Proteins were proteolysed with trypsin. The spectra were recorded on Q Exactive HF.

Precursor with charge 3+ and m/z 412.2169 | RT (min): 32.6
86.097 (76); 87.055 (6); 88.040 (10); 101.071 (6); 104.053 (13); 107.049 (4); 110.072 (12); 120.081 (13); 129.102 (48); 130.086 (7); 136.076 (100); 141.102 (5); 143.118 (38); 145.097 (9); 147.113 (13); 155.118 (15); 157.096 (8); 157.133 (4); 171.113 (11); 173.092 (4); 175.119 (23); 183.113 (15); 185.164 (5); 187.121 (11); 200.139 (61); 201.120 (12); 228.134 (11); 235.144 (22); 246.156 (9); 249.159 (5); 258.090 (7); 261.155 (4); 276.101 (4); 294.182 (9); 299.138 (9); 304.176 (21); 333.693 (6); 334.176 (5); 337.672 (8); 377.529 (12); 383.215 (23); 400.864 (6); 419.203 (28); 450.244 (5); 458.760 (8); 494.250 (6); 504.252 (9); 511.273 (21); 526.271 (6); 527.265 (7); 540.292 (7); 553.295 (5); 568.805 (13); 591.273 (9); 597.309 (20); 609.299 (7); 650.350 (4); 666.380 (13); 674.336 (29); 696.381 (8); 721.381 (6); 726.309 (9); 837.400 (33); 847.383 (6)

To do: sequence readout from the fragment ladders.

Converting the precursor at m/z 412.2169 (3+) to neutral mass gives 1233.629 Da.

Stepping through the y ions from the C-terminus, beginning from water plus a proton (19.018):
y1 175.119: +156.101 = R
y2 246.156: +71.037 = A
y3 383.215: +137.059 = H
y4 511.273: +128.058 = Q
y5 674.336: +163.063 = Y
y6 837.400: +163.064 = Y
From the last y ion to the whole peptide (MH+): 397.24 = a gap (residues unknown)

Sequence with mass gaps: <gap 397.24>YYQHAR.

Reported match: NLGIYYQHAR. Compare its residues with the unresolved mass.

397.24: NLGI, 397.233 by calculation
Its calculated mass is 1233.625 Da, and the precursor gives 1233.629.

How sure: 99%
Annotation: Imm-Y at 136.076, Imm-L/I at 86.097, a2 at 200.139, int(LG-CO) at 143.118, y6 at 837.400, y5 at 674.336, y6++ at 419.203, y1 at 175.119, y3 at 383.215, y4 at 511.273, Imm-H at 110.072, int(LG) at 171.113, b2 at 228.134, y2 at 246.156, y8++ at 504.252, y5++ at 337.672, Imm-Q at 101.071, a1 at 87.055, y4-NH3 at 494.250, int(GIY) at 334.176